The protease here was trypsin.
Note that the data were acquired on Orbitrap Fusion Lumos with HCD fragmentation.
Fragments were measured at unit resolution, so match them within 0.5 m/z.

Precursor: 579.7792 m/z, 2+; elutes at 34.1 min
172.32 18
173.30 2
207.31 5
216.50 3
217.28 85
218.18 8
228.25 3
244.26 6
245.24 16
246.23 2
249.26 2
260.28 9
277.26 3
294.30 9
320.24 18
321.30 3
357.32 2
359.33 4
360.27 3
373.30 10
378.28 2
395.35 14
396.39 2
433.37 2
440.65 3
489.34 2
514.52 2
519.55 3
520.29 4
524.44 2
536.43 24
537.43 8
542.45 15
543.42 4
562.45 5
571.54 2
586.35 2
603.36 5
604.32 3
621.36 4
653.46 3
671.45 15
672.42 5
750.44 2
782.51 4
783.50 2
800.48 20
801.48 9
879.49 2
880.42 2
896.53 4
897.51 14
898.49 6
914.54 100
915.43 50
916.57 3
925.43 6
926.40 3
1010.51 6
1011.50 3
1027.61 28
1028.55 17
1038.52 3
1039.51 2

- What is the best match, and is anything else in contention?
  MLNEEFTFK
Conf.: near certain

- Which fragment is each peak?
  a2+	217.28
b2+	245.24
y2-NH3+	277.26
y2+	294.30
b3+	359.33
y3-NH3+	378.28
y3+	395.35
y3+ isotope	396.39
y8++	514.52
y4-H2O+	524.44
y4+	542.45
y4+ isotope	543.42
y5-H2O+	653.46
y5+	671.45
y5+ isotope	672.42
y6-H2O+	782.51
y6+	800.48
y6+ isotope	801.48
y7-H2O+	896.53
y7-NH3+	897.51
y7-NH3+ isotope	898.49
y7+	914.54
y7+ isotope	915.43
y8-NH3+	1010.51
y8-NH3+ isotope	1011.50
y8+	1027.61
y8+ isotope	1028.55

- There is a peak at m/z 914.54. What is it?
  Ion: y7+. m/z: 914.54. Corresponds to the last 7 residues (NEEFTFK), charge 1+.

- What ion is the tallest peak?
  That's y7+ at m/z 914.54, in other words the last 7 residues (NEEFTFK), charge 1+.

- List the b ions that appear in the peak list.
  b2 and b3.